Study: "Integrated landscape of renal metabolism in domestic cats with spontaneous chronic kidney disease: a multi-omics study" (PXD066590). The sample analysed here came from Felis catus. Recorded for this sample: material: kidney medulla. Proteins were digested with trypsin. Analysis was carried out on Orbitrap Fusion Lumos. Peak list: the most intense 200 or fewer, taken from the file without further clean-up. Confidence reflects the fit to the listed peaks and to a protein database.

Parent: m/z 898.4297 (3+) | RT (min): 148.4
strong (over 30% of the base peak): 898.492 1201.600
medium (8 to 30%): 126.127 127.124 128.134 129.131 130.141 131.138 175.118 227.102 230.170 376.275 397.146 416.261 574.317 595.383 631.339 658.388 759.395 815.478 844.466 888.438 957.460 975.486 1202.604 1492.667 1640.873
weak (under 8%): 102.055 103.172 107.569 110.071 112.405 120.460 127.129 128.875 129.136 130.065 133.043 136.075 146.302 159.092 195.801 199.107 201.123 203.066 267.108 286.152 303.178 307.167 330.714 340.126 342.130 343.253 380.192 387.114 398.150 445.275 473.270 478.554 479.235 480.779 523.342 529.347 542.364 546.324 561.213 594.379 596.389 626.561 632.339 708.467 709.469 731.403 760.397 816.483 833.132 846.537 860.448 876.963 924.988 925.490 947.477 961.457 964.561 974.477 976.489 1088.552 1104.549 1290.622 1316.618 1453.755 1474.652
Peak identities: y1 +R = 175.118, y2 +Q = 303.178, y3 +L = 416.261, y4 +L = 529.347, y5 +E = 658.388, y6 +W = 844.466, y8 +EM = 1104.549, y9 +P = 1201.600, y10 +D = 1316.618, b2 +(+229.16)-GW = 473.270, b3 +T = 574.317, b4 +G = 631.339, b5 +Q = 759.395, b6 +E = 888.438, b8 +SL = 1088.552, b10 +SD = 1290.622, b12 +SD = 1492.667, y2-NH3 = 286.152, b7-H2O = 957.460, b12-H2O = 1474.652, a2 = 445.275, a3 = 546.324, a5 = 731.403, a6 = 860.448, internal-PE-CO = 199.107, internal-SL = 201.123, internal-SD = 203.066, internal-PE = 227.102, internal-DPE = 342.130, immonium E = 102.055, immonium W = 159.092, cleaved tag = 230.170, reporter ion = 126.127, reporter ion = 127.124, reporter ion = 127.129, reporter ion = 128.134, reporter ion = 129.131, reporter ion = 129.136, reporter ion = 130.141, reporter ion = 131.138, b4 13C = 632.339, b5 13C = 760.397, y9 13C = 1202.604
Likeliest peptide: (+229.16)-GWTGQESLSDSDPEMWELLQR
ID confidence: 0.99
Modified residues: a TMT 6/10/11-plex tag on the N-terminus | Calculated mass: 2692.2642 Da | Matched intensity: 55% | Backbone bonds with an ion: 16 of 20 | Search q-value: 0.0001 | Observed mass: 2692.267 Da | Order taken from the database: G1-W2, S7-L8, S9-D10, E14-M15